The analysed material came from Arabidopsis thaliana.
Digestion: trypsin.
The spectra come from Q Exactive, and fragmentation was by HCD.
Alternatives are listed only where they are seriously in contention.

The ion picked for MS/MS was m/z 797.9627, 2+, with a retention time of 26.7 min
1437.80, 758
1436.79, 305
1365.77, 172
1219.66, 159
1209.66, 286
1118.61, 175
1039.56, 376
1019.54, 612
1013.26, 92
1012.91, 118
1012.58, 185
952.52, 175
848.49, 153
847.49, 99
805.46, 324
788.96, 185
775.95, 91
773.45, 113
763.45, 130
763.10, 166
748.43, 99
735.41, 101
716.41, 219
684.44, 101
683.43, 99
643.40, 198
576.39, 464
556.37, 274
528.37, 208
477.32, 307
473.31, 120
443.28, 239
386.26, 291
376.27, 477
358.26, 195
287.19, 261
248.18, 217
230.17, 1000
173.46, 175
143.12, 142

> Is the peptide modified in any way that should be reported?
Yes, list a TMT 6/10/11-plex tag on the N-terminus and a TMT 6/10/11-plex tag on K12.

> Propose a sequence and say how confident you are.
(+229.16)-GVGLSFGGDVTK(+229.16)
Confidence: near certain
Other contenders: -

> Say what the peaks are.
| m/z | ion |
|---|---|
| 376.27 | y1 |
| 477.32 | y2 |
| 576.39 | y3 |
| 748.43 | y5 |
| 805.46 | y6 |
| 952.52 | y7 |
| 1039.56 | y8 |
| 1209.66 | y10 |
| 287.19 | b1 |
| 386.26 | b2 |
| 443.28 | b3 |
| 556.37 | b4 |
| 643.40 | b5 |
| 847.49 | b7 |
| 1019.54 | b9 |
| 1118.61 | b10 |
| 1219.66 | b11 |
| 358.26 | a2 |
| 528.37 | a4 |
| 788.96 | precursor-18^2 |
| 230.17 | intact tag |

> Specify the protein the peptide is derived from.
Serine/threonine-protein phosphatase 5 (PAPP5, Q84XU2), residues 441 to 452; number of other genes with the same peptide: 3.

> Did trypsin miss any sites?
None.